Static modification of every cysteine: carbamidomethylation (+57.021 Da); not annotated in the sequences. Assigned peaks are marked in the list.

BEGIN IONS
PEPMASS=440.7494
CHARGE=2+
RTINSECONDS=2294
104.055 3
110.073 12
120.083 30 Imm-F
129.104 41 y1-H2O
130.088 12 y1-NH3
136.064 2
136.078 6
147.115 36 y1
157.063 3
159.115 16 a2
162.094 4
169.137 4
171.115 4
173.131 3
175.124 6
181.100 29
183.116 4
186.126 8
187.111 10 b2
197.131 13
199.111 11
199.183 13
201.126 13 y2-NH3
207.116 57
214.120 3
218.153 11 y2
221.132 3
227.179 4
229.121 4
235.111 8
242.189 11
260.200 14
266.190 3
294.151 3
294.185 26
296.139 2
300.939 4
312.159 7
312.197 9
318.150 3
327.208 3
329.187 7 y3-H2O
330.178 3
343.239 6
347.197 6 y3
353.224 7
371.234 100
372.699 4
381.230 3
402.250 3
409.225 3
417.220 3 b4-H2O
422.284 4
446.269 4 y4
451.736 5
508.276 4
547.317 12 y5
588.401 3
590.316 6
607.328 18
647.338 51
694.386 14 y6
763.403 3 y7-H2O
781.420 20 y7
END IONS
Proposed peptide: VSFTVEAK (confidence 0.99)
Modified residues: none | Calculated monoisotopic mass: 879.4702 Da | Mass error: +16.0 ppm | Backbone bonds with an ion: 7 of 7 | Protein's organism: Brochothrix thermosphacta | Observed mass: 879.484 Da

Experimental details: Recorded for this sample: material: bacterial cells; medium: meat simulation medium; time: exponential growth phase. Enzyme used for proteolysis: trypsin. The fragmentation method was HCD, and the measurements were made on Q Exactive HF-X.